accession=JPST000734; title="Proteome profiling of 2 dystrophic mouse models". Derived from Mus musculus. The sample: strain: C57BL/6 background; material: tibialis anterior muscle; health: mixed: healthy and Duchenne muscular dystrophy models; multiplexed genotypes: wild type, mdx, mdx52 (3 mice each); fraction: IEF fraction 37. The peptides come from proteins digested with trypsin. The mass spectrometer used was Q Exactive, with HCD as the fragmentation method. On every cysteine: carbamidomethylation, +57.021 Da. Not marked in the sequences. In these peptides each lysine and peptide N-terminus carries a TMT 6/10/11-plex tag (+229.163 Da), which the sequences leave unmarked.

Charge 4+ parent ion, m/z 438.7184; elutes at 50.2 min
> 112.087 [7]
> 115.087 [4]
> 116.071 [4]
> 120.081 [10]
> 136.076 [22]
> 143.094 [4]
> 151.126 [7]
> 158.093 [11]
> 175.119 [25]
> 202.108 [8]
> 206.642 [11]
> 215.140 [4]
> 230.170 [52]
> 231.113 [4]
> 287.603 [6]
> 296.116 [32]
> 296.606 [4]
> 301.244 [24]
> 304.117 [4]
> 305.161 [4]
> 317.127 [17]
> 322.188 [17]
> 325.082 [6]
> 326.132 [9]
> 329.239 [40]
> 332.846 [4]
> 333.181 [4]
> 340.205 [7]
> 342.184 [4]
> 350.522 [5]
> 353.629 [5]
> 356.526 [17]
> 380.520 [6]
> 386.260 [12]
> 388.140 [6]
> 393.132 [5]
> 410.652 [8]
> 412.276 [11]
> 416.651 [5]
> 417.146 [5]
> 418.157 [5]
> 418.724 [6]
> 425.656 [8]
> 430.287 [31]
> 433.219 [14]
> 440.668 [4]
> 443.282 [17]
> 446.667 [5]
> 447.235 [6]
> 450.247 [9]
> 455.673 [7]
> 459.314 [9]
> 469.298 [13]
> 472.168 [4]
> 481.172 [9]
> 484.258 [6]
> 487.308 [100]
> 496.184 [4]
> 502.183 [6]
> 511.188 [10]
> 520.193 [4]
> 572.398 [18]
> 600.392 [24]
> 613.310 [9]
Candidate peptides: {"VTGLIEGSDYQFR, carrying a calcium ion in place of two protons (+37.947 Da) at an undetermined site": "90%"}
Protein: Titin (Ttn, A2ASS6)
Protein positions: 18171-18183
Species: Mus musculus
Observed mass: 1750.844 Da
Peak assignments: imm(R-NH3) (112.087) | imm(F) (120.081) | imm(Y) (136.076) | y1-NH3 (158.093) | y1 (175.119) | whole tag (230.170) | a1 (301.244) | y2-NH3 (305.161) | y2 (322.188) | b1 (329.239) | b2-H2O (412.276) | y6-H2O(2+) (418.157) | b2 (430.287) | y3-NH3 (433.219) | y7-H2O(2+) (446.667) | y3 (450.247) | y7(2+) (455.673) | a3 (459.314) | b3-H2O (469.298) | b3 (487.308) | y8-H2O(2+) (511.188) | y8(2+) (520.193) | a4 (572.398) | b4 (600.392) | y4 (613.310)